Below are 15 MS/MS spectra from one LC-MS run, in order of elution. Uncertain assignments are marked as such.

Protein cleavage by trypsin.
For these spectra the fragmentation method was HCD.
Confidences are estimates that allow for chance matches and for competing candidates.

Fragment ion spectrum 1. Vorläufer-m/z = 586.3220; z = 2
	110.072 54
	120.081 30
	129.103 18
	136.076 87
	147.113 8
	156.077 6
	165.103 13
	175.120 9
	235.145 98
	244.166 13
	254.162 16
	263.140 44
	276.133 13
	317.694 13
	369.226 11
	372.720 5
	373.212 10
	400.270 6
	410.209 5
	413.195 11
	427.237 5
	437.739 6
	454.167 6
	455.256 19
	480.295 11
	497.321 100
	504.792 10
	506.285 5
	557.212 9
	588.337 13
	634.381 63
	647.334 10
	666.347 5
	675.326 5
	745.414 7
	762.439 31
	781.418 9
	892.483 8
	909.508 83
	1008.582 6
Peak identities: {"y1 +K": 147.113, "y2 +P": 244.166, "y3 +R": 400.270, "y4 +P": 497.321, "y5 +H": 634.381, "y5++": 317.694, "y6 +Q": 762.439, "y7 +F": 909.508, "y7++": 455.256, "y8 +V": 1008.582, "y8++": 504.792, "b2 +YV": 263.140, "b3 +F": 410.209, "b5 +QH": 675.326, "y1-H2O": 129.103, "y4-NH3": 480.295, "y6-NH3": 745.414, "y6-NH3++": 373.212, "y7-NH3": 892.483, "a2": 235.145, "a5": 647.334, "internal PR": 254.162, "internal FQ": 276.133, "internal FQH": 413.195, "immonium H": 110.072, "immonium F": 120.081, "immonium Y": 136.076}
Putative peptide: YVFQHPRPK (secure)
Neutral mass: 1170.629 Da; Residues the ladder does not order: none

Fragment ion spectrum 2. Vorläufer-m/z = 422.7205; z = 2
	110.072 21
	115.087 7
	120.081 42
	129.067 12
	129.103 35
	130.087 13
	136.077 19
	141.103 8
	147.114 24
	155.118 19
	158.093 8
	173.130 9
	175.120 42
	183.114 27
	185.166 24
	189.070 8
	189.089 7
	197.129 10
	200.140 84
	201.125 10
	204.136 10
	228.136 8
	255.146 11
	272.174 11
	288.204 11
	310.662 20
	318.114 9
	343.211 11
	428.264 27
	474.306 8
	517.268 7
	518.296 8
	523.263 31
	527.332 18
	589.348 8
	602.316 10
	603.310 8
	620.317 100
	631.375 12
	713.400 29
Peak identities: {"y1 +R": 175.120, "y2 +P": 272.174, "y4 +GV": 428.264, "y5 +V": 527.332, "y7 +GE": 713.400, "b2 +MG": 189.070, "b3 +E": 318.114, "y1-NH3": 158.093, "y2-NH3": 255.146}
Putative peptide: MGEVGVPR (secure)
Neutral mass: 843.426 Da; Residues the ladder does not order: G5-V6

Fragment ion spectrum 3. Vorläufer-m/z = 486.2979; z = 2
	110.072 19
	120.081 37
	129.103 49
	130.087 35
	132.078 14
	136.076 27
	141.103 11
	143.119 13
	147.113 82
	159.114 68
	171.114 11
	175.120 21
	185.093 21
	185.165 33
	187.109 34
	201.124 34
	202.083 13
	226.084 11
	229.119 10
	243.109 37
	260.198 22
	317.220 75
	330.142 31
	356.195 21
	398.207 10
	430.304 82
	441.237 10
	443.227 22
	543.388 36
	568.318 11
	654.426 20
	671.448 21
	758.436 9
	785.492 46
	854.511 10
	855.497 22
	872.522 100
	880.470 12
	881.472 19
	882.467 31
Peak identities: {"y1 +K": 147.113, "y2 +L": 260.198, "y3 +G": 317.220, "y4 +I": 430.304, "y5 +I": 543.388, "y6 +Q": 671.448, "y7 +N": 785.492, "y8 +S": 872.522, "b2 +VS": 187.109, "y1-H2O": 129.103, "y1-NH3": 130.087, "y6-NH3": 654.426, "y8-H2O": 854.511, "y8-NH3": 855.497, "a2": 159.114, "internal IG-CO": 143.119, "internal IG": 171.114, "internal SN": 202.083, "internal NQ": 243.109, "internal SNQ": 330.142, "internal NQI": 356.195, "internal SNQI": 443.227}
Putative peptide: VSNQIIGLK (secure)
Neutral mass: 970.581 Da; Residues the ladder does not order: none

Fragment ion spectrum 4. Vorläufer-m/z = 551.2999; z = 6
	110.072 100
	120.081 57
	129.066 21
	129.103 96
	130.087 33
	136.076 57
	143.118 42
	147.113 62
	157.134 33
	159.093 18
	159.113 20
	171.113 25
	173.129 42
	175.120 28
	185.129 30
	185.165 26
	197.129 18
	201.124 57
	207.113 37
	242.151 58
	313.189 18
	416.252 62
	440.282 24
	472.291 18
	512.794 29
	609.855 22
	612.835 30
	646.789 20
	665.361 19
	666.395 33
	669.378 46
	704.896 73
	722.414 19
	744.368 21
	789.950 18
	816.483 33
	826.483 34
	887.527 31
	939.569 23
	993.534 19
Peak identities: {"y1 +K": 147.113, "y8": 826.483, "y9 +L": 939.569, "y12++ +AAH": 609.855, "y13++ +L": 666.395, "b2 +IS": 201.124, "y1-H2O": 129.103, "y1-NH3": 130.087, "a2": 173.129, "immonium H": 110.072}
Putative peptide: ISVDHVAHLKPSDGGSAATQLAAHLTGIHSAIK (uncertain)
Neutral mass: 3301.756 Da
Another precursor seems to contribute: AGLALAEHASSILPATK (3+), giving b2 129.066, b3 242.151, b4 313.189, y4 416.252, y8 816.483, y9 887.527

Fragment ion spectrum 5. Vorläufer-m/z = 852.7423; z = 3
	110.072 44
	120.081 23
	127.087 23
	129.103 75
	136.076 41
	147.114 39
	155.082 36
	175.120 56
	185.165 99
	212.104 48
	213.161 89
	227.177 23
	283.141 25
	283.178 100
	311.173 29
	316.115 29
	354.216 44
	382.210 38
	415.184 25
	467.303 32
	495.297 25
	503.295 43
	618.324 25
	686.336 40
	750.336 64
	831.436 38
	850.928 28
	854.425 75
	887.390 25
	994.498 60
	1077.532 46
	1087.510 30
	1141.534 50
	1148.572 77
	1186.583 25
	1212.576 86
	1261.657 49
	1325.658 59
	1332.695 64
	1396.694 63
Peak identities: {"y1 +K": 147.114, "y6": 750.336, "y7 +H": 887.390, "y9 +SL": 1087.510, "y10 +V": 1186.583, "b2 +LV": 213.161, "y1-H2O": 129.103, "y6-CH4SO": 686.336, "a2": 185.165, "internal DEA": 316.115, "internal VDEA": 415.184, "immonium H": 110.072}
Putative peptide: LVVDEAVNDDNSVVSLHPETM(ox)EK (probable)
Neutral mass: 2555.205 Da; Residues the ladder does not order: L1-V2, V3-V13, S15-L16, P18-E22

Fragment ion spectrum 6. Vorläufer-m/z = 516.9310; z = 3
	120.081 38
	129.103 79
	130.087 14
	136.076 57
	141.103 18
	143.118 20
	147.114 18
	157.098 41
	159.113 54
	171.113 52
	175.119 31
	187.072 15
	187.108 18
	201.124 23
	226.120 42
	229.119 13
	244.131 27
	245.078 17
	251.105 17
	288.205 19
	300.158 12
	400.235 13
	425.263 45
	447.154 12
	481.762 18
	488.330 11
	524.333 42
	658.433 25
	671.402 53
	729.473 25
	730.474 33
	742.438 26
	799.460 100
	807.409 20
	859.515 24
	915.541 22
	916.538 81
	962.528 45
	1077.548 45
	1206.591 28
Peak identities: {"y1 +R": 175.119, "y2 +L": 288.205, "y3 +H": 425.263, "y4 +V": 524.333, "y5 +F": 671.402, "y6 +A": 742.438, "y7 +G": 799.460, "y7++": 400.235, "y8 +Y": 962.528, "y8++": 481.762, "y9 +D": 1077.548, "y10 +E": 1206.591, "b2 +VG": 157.098, "b3 +S": 244.131, "b3-H2O": 226.120, "a2": 129.103, "internal SV-CO": 159.113, "internal SV": 187.108, "internal VE-CO": 201.124, "internal VE": 229.119, "internal ED": 245.078, "immonium F": 120.081, "immonium Y": 136.076}
Putative peptide: VGSVEDYGAFVHLR (secure)
Neutral mass: 1547.771 Da; Residues the ladder does not order: V1-G2

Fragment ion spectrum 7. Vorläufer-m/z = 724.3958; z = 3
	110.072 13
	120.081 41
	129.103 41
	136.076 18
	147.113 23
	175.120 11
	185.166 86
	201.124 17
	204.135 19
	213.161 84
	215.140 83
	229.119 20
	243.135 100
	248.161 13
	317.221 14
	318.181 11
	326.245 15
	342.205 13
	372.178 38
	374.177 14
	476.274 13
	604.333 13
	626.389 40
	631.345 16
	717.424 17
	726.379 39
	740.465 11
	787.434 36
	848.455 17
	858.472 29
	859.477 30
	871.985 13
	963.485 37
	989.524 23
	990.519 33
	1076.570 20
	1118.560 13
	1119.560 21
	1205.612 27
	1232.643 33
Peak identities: {"y1 +K": 147.113, "y7": 740.465, "y17++": 871.985, "b2 +LD": 229.119, "b3 +L": 342.205, "y1-H2O": 129.103, "y6-NH3": 626.389, "a2": 201.124, "immonium F": 120.081}
Putative peptide: LDLSPFQNATGLSSPLSAKPK (uncertain); LDLSPFQNATGISSPLSAKPK (uncertain)
Mass alone cannot separate the I and L versions.
Neutral mass: 2170.166 Da
Another precursor seems to contribute: LEEIDMLQEVTK (2+), giving b2 243.135, y2 248.161, b3 372.178, y4 476.274, y5 604.333, y7 848.455, y8 963.485, y9 1076.570, y10 1205.612

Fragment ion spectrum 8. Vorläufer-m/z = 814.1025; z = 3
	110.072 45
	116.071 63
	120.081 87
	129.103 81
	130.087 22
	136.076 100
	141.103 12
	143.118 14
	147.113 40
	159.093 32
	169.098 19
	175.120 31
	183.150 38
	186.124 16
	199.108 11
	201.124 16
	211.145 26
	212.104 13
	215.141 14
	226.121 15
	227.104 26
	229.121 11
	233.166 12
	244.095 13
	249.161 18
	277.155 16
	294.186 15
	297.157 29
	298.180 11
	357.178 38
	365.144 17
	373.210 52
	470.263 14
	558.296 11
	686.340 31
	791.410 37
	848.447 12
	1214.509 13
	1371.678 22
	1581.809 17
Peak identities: {"y1 +K": 147.113, "y2 +F": 294.186, "y11": 1371.678, "y11++": 686.340, "y13 +PL": 1581.809, "y13++": 791.410, "b2 +LD": 229.121, "b3 +Q": 357.178, "b4 +L": 470.263, "y1-H2O": 129.103, "y1-NH3": 130.087, "y2-NH3": 277.155, "a2": 201.124, "internal IP-CO": 183.150, "internal IP": 211.145, "internal DQ": 244.095, "immonium H": 110.072, "immonium F": 120.081, "immonium Y": 136.076}
Putative peptide: LDQLIYIPLPDEDSRHQIFK (probable)
Neutral mass: 2439.286 Da; Residues the ladder does not order: L1-D2, I5-I7, P8-L9, P10-I18

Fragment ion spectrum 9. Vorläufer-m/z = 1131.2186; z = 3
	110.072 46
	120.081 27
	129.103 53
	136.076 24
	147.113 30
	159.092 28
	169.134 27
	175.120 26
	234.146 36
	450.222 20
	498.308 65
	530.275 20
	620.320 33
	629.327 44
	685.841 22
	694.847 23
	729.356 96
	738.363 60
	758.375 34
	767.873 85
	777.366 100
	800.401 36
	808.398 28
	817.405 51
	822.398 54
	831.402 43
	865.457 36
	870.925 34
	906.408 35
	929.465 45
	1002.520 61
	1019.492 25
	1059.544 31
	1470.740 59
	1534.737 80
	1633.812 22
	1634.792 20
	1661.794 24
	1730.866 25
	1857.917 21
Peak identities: {"y1 +K": 147.113, "y2 +S": 234.146, "y4 +SE": 450.222, "y7 +PTE": 777.366, "y8 +E": 906.408, "y9 +I": 1019.492, "y14": 1534.737, "y14++": 767.873, "y15 +V": 1633.812, "y15++": 817.405, "y16 +P": 1730.866, "b4": 498.308, "b7 +YGF": 865.457, "b8 +H": 1002.520, "b9 +G": 1059.544, "b9++": 530.275, "b11++ +PT": 629.327, "b12++ +M": 694.847, "b13++ +S": 738.363, "b14 +W": 1661.794, "b14++": 831.402, "b16 +PV": 1857.917, "b16++": 929.465, "y1-H2O": 129.103, "y14-CH4SO": 1470.740, "y15-H2O++": 808.398, "b11-H2O++": 620.320, "b12-H2O++": 685.841, "b13-H2O++": 729.356, "b14-H2O++": 822.398, "b15-H2O++": 870.925, "immonium H": 110.072, "immonium F": 120.081, "immonium Y": 136.076, "immonium W": 159.092}
Putative peptide: RLIDYGFHGPTMSWPVPGTLM(ox)IEPTESESK (secure)
Neutral mass: 3390.634 Da; Residues the ladder does not order: R1-D4, Y5-F7, P10-T11, P17-M21, P24-E26, S27-E28

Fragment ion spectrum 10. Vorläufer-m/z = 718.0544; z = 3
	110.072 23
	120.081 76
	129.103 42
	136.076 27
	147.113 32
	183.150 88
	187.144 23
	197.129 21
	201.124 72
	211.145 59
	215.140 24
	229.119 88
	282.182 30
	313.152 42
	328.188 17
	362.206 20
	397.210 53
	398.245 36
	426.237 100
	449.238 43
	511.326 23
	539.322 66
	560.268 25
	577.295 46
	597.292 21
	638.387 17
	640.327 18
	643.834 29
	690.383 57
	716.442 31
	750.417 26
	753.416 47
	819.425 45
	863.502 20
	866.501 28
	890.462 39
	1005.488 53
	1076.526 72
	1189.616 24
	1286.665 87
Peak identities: {"y1 +K": 147.113, "y4 +SGA": 362.206, "y5 +S": 449.238, "y6 +Q": 577.295, "y7 +I": 690.383, "y8 +E": 819.425, "y9 +A": 890.462, "y10 +D": 1005.488, "y11 +A": 1076.526, "y12 +L": 1189.616, "y13 +P": 1286.665, "y13++": 643.834, "b2 +EV": 229.119, "b3 +V": 328.188, "b7": 640.327, "b8 +I": 753.416, "b9 +I": 866.501, "y1-H2O": 129.103, "y6-NH3": 560.268, "a2": 201.124, "internal IP-CO": 183.150, "internal VP": 197.129, "internal IP": 211.145, "internal PLA": 282.182, "internal PTGG": 313.152, "internal PLAD": 397.210, "internal PTGGI": 426.237, "internal PTGGII": 539.322, "internal PLADAE": 597.292}
Putative peptide: EVVPTGGIIPLADAEIQSSGAK (secure)
Neutral mass: 2151.141 Da; Residues the ladder does not order: E1-V2, P4-G7, S19-A21

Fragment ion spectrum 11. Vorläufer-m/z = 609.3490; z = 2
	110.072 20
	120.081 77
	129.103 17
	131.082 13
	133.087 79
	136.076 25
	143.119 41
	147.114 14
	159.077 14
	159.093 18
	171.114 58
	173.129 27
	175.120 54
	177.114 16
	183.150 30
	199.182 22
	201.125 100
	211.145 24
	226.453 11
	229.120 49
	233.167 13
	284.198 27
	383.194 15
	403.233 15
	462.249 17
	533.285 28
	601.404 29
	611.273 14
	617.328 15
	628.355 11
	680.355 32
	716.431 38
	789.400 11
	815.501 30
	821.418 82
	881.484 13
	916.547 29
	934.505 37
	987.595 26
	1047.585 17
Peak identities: {"y1 +R": 175.120, "y3 +LD": 403.233, "y5 +VD": 617.328, "y7 +GF": 821.418, "y8 +L": 934.505, "y9 +L": 1047.585, "b2 +AV": 171.114, "b3 +L": 284.198, "a2": 143.119, "immonium F": 120.081}
Putative peptide: AVLLGFVDLDR (secure)
Neutral mass: 1216.683 Da; Residues the ladder does not order: A1-V2, G5-F6, V7-D8, L9-D10
Another precursor seems to contribute: DLATVDSILLR (2+), giving b2 229.120, y5 601.404, y6 716.431, y7 815.501, y8 916.547

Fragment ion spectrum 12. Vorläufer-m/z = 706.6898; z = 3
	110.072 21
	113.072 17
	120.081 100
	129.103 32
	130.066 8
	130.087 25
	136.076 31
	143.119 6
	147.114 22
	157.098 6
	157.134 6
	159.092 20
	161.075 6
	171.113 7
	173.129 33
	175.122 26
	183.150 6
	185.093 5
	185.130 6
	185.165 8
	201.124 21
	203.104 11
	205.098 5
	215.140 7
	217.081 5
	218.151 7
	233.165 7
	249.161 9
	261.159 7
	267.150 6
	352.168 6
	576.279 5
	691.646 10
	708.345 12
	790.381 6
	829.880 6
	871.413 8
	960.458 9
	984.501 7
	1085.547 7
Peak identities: {"y1 +K": 147.114, "y2 +N": 261.159, "y7": 871.413, "y8 +L": 984.501, "b2 +TT": 203.104, "y1-H2O": 129.103, "y1-NH3": 130.087, "b2-H2O": 185.093, "immonium H": 110.072}
Putative peptide: TTGTSMIDTLLLNLDMHNK (probable)
Neutral mass: 2117.048 Da; Residues the ladder does not order: G3-L11, N13-H17

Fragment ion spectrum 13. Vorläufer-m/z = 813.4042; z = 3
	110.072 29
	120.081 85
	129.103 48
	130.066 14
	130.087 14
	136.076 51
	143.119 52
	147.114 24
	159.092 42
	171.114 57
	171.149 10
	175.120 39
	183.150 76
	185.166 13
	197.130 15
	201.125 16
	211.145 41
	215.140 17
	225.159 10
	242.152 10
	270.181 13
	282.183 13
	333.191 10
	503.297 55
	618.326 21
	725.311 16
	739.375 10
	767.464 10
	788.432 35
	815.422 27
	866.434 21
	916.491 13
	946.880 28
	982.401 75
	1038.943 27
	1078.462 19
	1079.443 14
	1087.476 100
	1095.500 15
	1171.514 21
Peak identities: {"y1 +K": 147.114, "y7": 866.434, "b2 +LG": 171.114, "y1-H2O": 129.103, "y1-NH3": 130.087, "a2": 143.119, "immonium F": 120.081}
Putative peptide: LGPGMMISVDLSSGQVFENTEVK (uncertain)
Neutral mass: 2437.191 Da

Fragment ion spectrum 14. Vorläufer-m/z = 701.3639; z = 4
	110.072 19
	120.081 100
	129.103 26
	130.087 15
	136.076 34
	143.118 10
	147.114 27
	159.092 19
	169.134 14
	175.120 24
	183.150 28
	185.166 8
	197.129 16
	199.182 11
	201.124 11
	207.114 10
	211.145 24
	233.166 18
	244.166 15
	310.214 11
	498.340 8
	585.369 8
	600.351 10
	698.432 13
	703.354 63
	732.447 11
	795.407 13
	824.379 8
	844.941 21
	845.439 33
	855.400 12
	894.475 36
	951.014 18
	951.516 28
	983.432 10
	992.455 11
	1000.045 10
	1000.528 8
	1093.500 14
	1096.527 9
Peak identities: {"y1 +K": 147.114, "y4++ +NLL": 244.166, "y1-H2O": 129.103, "y1-NH3": 130.087, "b19-NH3++": 1093.500}
Putative peptide: ELTERIKTVEEEMGTTPEELNLLK (uncertain)
Neutral mass: 2801.426 Da

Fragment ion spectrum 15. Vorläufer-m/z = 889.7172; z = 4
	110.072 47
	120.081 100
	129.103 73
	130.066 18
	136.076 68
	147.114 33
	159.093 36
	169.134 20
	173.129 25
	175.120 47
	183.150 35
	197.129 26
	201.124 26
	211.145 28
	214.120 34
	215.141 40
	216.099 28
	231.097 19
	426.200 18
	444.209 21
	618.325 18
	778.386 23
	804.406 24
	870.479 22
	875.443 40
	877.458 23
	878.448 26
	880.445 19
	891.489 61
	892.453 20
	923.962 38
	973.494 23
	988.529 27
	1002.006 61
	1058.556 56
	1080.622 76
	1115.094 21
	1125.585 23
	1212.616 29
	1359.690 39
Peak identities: {"y1 +R": 175.120, "y9": 870.479, "y11 +PL": 1080.622, "b8": 778.386, "b9 +V": 877.458, "immonium H": 110.072}
Putative peptide: HAGDLGNIVANAEGVAETTIVDSQIPLTGPNAVVGR (uncertain)
Neutral mass: 3554.840 Da